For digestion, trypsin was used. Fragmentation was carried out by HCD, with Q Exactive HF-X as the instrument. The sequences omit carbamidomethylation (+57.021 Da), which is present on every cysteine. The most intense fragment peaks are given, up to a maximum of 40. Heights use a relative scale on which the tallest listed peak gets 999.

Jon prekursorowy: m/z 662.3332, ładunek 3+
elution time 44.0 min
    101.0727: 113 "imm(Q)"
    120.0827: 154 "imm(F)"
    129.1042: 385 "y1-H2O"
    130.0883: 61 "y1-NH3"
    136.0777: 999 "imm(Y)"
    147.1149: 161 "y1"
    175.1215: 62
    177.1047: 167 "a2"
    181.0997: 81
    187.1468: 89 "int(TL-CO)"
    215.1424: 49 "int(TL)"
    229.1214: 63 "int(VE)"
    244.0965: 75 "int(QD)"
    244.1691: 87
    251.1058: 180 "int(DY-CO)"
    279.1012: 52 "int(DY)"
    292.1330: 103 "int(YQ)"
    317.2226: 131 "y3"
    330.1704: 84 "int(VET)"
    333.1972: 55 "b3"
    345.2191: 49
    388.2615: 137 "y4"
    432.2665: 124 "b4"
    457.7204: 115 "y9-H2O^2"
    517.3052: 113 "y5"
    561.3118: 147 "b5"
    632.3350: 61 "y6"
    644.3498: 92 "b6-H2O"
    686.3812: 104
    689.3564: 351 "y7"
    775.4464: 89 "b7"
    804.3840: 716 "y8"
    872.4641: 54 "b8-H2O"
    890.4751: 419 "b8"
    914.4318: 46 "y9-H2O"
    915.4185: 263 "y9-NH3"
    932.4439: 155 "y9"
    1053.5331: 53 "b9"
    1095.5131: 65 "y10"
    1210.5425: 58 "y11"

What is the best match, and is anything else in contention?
{"GFKVETLDYQDGDEAGIK": "99%"}

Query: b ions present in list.
b3, b4, b5, b7, b8 and b9.

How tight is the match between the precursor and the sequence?
The calculated value is m/z 662.3215, and the resulting error is +17.7 ppm.

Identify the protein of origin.
Peptide chain release factor 2 (prfB, A0A7Z8G717, Carnobacterium divergens), residues 140 to 157.

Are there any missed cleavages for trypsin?
1 left uncut: after K3.